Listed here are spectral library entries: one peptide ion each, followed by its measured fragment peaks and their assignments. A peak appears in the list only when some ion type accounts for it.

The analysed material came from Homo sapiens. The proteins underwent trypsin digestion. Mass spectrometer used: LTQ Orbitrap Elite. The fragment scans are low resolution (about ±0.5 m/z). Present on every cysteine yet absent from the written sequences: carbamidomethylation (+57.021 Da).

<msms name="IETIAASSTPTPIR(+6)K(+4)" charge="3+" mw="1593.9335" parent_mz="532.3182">
<peak_list>
<pt moz="215.0" h="5" annotation="a2"/>
<pt moz="243.0" h="10" annotation="b2"/>
<pt moz="344.2" h="2" annotation="b3"/>
<pt moz="361.2" h="4" annotation="y6++"/>
<pt moz="498.9" h="6" annotation="y9++"/>
<pt moz="510.4" h="3" annotation="b5-H2O"/>
<pt moz="523.1" h="25" annotation="y4"/>
<pt moz="569.9" h="22" annotation="y11++"/>
<pt moz="626.5" h="12" annotation="y12++"/>
<pt moz="641.9" h="4" annotation="b13++"/>
<pt moz="677.0" h="100" annotation="y13++"/>
<pt moz="721.5" h="5" annotation="y6"/>
<pt moz="722.6" h="2" annotation="y6 13C"/>
<pt moz="732.7" h="10" annotation="y14-H2O++ or y14-NH3++"/>
<pt moz="741.6" h="13" annotation="y14++"/>
<pt moz="822.5" h="1" annotation="y7"/>
</peak_list>
</msms>
How sure: high, 99%

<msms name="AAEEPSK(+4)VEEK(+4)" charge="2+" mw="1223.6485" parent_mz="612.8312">
<peak_list>
<pt moz="262.1" h="14" annotation="y2-H2O"/>
<pt moz="272.0" h="8" annotation="b3"/>
<pt moz="355.1" h="12" annotation="y6-H2O++"/>
<pt moz="401.1" h="17" annotation="b4"/>
<pt moz="409.1" h="8" annotation="y3"/>
<pt moz="412.7" h="8" annotation="y7++"/>
<pt moz="468.4" h="46" annotation="y8-H2O++"/>
<pt moz="477.4" h="9" annotation="y8++"/>
<pt moz="532.9" h="49" annotation="y9-H2O++"/>
<pt moz="541.9" h="46" annotation="y9++"/>
<pt moz="806.4" h="12" annotation="y7-H2O"/>
<pt moz="824.5" h="100" annotation="y7"/>
<pt moz="825.5" h="47" annotation="y7 13C"/>
<pt moz="945.4" h="38" annotation="b9"/>
<pt moz="946.6" h="15" annotation="b9 13C"/>
<pt moz="1074.5" h="13" annotation="b10"/>
<pt moz="1075.6" h="8" annotation="b10 13C"/>
<pt moz="1082.6" h="14" annotation="y9"/>
</peak_list>
</msms>
How sure: high, 99%

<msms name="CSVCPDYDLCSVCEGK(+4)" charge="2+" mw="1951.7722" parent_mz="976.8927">
<peak_list>
<pt moz="347.0" h="13" annotation="b3"/>
<pt moz="497.2" h="16" annotation="y4"/>
<pt moz="507.1" h="16" annotation="b4"/>
<pt moz="596.2" h="7" annotation="y5"/>
<pt moz="683.4" h="17" annotation="y6"/>
<pt moz="684.4" h="5" annotation="y6 13C"/>
<pt moz="719.3" h="5" annotation="b6"/>
<pt moz="724.1" h="11" annotation="y12++"/>
<pt moz="803.9" h="42" annotation="y13++"/>
<pt moz="843.4" h="17" annotation="y7"/>
<pt moz="844.3" h="7" annotation="y7 13C"/>
<pt moz="853.3" h="5" annotation="y14++"/>
<pt moz="864.3" h="5" annotation="b7-H2O"/>
<pt moz="882.5" h="7" annotation="b7"/>
<pt moz="956.4" h="14" annotation="y8"/>
<pt moz="957.6" h="8" annotation="y8 13C"/>
<pt moz="997.5" h="5" annotation="b8"/>
<pt moz="1071.5" h="28" annotation="y9"/>
<pt moz="1072.5" h="13" annotation="y9 13C"/>
<pt moz="1092.4" h="6" annotation="b9-H2O"/>
<pt moz="1110.4" h="5" annotation="b9"/>
<pt moz="1234.6" h="12" annotation="y10"/>
<pt moz="1235.7" h="10" annotation="y10 13C"/>
<pt moz="1252.5" h="4" annotation="b10-H2O"/>
<pt moz="1270.5" h="9" annotation="b10"/>
<pt moz="1439.5" h="7" annotation="b12-NH3"/>
<pt moz="1446.6" h="100" annotation="y12"/>
<pt moz="1447.6" h="64" annotation="y12 13C"/>
<pt moz="1456.5" h="8" annotation="b12"/>
<pt moz="1457.5" h="6" annotation="b12 13C"/>
<pt moz="1606.6" h="31" annotation="y13"/>
<pt moz="1607.6" h="14" annotation="y13 13C"/>
<pt moz="1745.6" h="4" annotation="b14"/>
</peak_list>
</msms>
How sure: high, 99%

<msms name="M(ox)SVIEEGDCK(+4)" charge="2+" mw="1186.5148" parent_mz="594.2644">
<peak_list>
<pt moz="235.0" h="14" annotation="b2"/>
<pt moz="311.1" h="12" annotation="y2"/>
<pt moz="316.3" h="6" annotation="b3-H2O"/>
<pt moz="334.1" h="33" annotation="b3"/>
<pt moz="419.2" h="5" annotation="a4"/>
<pt moz="447.2" h="11" annotation="b4"/>
<pt moz="483.2" h="12" annotation="y4"/>
<pt moz="576.4" h="39" annotation="b5"/>
<pt moz="585.6" h="100" annotation="p-H2O++"/>
<pt moz="612.3" h="13" annotation="y5"/>
<pt moz="705.5" h="8" annotation="b6"/>
<pt moz="741.4" h="33" annotation="y6"/>
<pt moz="742.4" h="13" annotation="y6 13C"/>
<pt moz="854.4" h="59" annotation="y7"/>
<pt moz="855.4" h="24" annotation="y7 13C"/>
<pt moz="877.5" h="7" annotation="b8"/>
<pt moz="953.5" h="13" annotation="y8"/>
<pt moz="954.6" h="5" annotation="y8 13C"/>
</peak_list>
</msms>
How sure: high, 99%

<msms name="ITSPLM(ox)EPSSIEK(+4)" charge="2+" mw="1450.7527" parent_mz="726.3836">
<peak_list>
<pt moz="280.1" h="5" annotation="y2"/>
<pt moz="284.2" h="5" annotation="b3-H2O"/>
<pt moz="393.4" h="3" annotation="y3"/>
<pt moz="470.9" h="4" annotation="y8++"/>
<pt moz="575.9" h="97" annotation="y10++"/>
<pt moz="610.3" h="44" annotation="y11-H2O++"/>
<pt moz="619.3" h="100" annotation="y11++"/>
<pt moz="664.4" h="14" annotation="y6"/>
<pt moz="717.2" h="35" annotation="p-H2O++"/>
<pt moz="788.5" h="3" annotation="b7"/>
<pt moz="793.4" h="7" annotation="y7"/>
<pt moz="940.5" h="14" annotation="y8"/>
<pt moz="941.6" h="5" annotation="y8 13C"/>
<pt moz="1150.6" h="16" annotation="y10"/>
<pt moz="1151.5" h="6" annotation="y10 13C"/>
<pt moz="1237.7" h="7" annotation="y11"/>
<pt moz="1238.6" h="7" annotation="y11 13C"/>
<pt moz="1301.8" h="3" annotation="b12"/>
</peak_list>
</msms>
How sure: high, 99%